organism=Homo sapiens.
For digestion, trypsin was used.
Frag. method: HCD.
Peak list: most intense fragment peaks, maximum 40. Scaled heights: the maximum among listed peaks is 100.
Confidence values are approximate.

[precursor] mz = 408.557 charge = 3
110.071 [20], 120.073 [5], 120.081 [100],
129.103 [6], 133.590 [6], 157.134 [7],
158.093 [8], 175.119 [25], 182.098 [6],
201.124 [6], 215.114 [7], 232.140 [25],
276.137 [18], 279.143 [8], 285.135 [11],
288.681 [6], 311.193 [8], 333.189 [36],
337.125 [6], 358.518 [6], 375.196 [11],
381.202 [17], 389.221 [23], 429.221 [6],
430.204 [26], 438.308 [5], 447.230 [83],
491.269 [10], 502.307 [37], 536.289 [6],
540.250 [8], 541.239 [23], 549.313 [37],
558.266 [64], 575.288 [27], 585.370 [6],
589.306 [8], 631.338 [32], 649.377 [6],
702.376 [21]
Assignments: 120.081 = imm F; 158.093 = y1-NH3; 175.119 = y1; 215.114 = y2-NH3; 232.140 = y2; 276.137 = b2; 279.143 = y5-H2O++; 333.189 = y3; 389.221 = b3; 429.221 = y4-H2O; 430.204 = y4-NH3; 438.308 = b4-CH4SO; 447.230 = y4; 502.307 = b4; 558.266 = y5-NH3; 575.288 = y5; 649.377 = b5
Top candidate: M[Oxidation]KILFQNTGR [confident]
Modifications: oxidation on M1; Formula: C53H90N16O15S; Theoretical neutral mass: 1222.6492 Da; Backbone bonds with an ion: 8 of 9; Observed mass: 1222.649 Da; Stretches of unproven order: M1-K2